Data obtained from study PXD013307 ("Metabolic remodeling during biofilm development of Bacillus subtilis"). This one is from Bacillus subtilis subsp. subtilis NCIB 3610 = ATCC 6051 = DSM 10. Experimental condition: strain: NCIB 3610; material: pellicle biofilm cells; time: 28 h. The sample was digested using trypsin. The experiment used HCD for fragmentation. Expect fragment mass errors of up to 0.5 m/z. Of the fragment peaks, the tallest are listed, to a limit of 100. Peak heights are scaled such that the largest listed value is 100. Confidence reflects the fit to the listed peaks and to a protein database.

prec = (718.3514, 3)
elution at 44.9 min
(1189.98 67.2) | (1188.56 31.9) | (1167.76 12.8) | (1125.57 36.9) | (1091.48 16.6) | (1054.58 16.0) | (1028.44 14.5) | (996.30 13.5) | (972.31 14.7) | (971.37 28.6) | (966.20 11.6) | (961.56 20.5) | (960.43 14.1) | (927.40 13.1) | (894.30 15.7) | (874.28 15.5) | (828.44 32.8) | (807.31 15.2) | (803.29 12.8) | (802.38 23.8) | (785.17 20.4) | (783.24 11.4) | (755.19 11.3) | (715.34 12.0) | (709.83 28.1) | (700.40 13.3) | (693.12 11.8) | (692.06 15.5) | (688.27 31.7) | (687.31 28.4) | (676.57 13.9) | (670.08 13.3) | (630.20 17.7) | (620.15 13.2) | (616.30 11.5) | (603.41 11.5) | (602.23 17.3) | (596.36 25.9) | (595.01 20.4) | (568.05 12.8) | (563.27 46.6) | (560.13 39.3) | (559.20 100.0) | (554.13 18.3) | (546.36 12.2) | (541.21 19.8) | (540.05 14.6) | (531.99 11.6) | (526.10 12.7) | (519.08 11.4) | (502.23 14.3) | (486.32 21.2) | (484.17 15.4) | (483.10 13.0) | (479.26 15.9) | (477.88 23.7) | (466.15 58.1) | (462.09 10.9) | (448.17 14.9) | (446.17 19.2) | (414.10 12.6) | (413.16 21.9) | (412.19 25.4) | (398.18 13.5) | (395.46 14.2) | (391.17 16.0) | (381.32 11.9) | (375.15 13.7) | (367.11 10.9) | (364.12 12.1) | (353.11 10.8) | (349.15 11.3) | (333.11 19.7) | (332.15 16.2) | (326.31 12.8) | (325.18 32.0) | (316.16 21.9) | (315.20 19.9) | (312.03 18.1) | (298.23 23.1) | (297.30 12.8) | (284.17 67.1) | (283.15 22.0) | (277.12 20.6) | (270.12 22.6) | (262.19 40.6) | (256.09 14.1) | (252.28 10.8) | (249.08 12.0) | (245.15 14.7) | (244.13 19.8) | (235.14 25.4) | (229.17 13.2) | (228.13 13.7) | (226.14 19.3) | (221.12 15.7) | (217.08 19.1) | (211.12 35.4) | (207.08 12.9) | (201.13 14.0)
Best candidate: PINSFENYPMSWKPSIDK - very strong
PTMs: none
Formula: C99H145N23O29S
Calculated monoisotopic mass: 2152.0299 Da
Precursor mass error: +1.1 ppm
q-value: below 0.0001
Protein: Uncharacterized HTH-type transcriptional regulator YdeF (ydeF, P96663)
Location: 2-19
Taxon: Bacillus subtilis
Precursor neutral mass: 2152.032 Da
Order not shown by the fragments: F5-E6, S11-W12, K13-S15, D17-K18
Fragment matches: y2 at 262.19; y3 at 375.15; y6 at 687.31; y8 at 960.43; y9 at 1091.48; y9++ at 546.36; y10 at 1188.56; y10++ at 595.01; y11++ at 676.57; y17++ at 1028.44; b2 at 211.12; b3 at 325.18; b4 at 412.19; b6 at 688.27; b7 at 802.38; y2-H2O at 244.13; b5-H2O or y5-H2O at 541.21; y5 or b5 at 559.20; b7 iso1 at 803.29